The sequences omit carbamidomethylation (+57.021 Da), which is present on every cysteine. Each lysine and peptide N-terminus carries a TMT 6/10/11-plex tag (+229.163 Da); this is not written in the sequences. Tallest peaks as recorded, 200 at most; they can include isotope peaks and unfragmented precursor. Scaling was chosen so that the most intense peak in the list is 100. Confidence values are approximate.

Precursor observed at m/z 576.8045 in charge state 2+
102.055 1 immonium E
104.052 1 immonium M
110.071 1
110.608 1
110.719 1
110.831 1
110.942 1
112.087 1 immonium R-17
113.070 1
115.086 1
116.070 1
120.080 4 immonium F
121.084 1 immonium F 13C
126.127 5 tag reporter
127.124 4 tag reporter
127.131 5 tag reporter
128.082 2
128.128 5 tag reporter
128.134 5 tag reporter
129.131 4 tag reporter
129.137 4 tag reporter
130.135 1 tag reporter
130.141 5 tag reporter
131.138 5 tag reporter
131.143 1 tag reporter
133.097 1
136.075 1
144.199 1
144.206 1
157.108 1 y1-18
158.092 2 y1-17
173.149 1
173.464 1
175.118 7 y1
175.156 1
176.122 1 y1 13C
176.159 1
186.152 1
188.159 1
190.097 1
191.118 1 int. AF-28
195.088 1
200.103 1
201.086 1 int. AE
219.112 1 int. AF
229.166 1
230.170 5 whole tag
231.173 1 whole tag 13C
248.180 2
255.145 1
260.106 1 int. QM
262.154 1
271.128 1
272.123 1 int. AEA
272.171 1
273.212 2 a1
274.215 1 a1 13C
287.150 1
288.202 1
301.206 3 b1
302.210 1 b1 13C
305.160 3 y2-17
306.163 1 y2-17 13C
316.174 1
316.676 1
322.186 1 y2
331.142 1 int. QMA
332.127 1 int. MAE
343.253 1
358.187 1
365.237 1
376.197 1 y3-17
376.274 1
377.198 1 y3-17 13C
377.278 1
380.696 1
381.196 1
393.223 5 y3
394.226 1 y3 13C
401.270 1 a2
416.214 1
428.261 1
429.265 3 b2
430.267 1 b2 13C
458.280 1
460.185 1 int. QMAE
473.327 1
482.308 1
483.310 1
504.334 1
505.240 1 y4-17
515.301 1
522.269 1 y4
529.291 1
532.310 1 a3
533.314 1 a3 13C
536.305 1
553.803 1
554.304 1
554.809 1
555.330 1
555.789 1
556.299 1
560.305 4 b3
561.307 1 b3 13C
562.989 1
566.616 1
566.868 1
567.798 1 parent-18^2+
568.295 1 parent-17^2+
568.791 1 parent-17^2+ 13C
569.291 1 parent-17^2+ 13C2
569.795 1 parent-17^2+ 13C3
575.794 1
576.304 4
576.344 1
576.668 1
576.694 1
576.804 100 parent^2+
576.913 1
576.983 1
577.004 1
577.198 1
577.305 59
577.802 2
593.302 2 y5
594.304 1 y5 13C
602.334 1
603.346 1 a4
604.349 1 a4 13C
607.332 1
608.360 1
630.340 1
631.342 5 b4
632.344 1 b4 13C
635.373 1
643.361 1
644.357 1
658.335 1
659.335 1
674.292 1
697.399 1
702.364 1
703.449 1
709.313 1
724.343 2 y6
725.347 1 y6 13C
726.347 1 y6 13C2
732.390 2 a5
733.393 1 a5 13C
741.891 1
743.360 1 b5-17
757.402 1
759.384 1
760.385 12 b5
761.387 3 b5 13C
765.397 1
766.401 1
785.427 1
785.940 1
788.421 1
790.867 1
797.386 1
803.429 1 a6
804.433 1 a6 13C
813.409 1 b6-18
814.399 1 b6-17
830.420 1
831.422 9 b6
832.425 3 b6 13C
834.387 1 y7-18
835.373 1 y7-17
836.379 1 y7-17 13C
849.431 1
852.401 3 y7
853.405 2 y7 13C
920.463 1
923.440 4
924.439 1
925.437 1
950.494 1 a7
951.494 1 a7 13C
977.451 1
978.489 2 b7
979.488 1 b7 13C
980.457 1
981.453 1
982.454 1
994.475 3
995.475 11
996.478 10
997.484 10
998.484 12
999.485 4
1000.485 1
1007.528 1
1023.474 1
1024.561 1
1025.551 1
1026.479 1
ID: AQMAEAFR
Chance of being right: 0.99
Chemical formula: C47[13C]4H82N13[15N]O14S
Theoretical neutral mass: 1151.5960 Da
Backbone bonds with an ion: 7 of 7
Protein's organism: Chaetomium thermophilum
Measured neutral mass: 1151.594 Da
Order taken from the database: none

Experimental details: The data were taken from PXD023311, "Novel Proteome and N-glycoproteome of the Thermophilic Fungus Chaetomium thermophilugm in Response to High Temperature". The analysed material came from Thermochaetoides thermophila. Proteolysis: trypsin. Which instrument and fragmentation? Q Exactive Plus and HCD.